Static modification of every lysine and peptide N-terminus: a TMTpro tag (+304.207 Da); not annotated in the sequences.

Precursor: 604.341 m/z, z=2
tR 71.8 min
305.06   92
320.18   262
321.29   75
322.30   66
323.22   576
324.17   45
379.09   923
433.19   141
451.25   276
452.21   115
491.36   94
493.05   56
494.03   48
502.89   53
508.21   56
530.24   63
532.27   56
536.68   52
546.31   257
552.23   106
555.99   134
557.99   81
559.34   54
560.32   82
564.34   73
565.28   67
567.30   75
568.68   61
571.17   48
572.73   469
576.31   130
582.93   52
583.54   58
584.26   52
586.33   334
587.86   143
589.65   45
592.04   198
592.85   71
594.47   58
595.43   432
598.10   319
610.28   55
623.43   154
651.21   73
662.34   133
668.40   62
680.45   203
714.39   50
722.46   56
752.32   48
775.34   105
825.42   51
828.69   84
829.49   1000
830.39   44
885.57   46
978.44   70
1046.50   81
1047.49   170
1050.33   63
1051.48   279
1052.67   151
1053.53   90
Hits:
* QLPADFGR (0.98)
Modifications: only the fixed ones; Intensity explained: 32%; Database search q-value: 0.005; From protein: Leucine-rich repeat-containing protein 59 (Lrrc59, Q922Q8); Protein positions: 76-83; Taxon: Mus musculus; Precursor neutral mass: 1206.667 Da; Order taken from the database: P3-A4, F6-R8
Assigned peaks: 379.09 = y3 | 433.19 = b1 | 546.31 = b2 | 595.43 = precursor-H2O++ | 662.34 = y6 | 714.39 = b4 | 775.34 = y7 | 829.49 = b5 | 830.39 = b5 isotope

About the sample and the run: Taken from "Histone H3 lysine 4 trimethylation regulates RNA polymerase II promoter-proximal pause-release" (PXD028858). The origin of the sample is Mus musculus. Experimental condition: strain: E14 embryonic stem cells, DPY30-mAID; material: cells; extract: immunoprecipitate; mixed conditions: vehicle (DMSO) 0 h and auxin 8 h; anti-RNA polymerase II and IgG control pull-downs. Protease for the digest: trypsin. Spectra were acquired by CID fragmentation; the instrument was Orbitrap Fusion Lumos. Expect fragment mass errors of up to 0.5 m/z.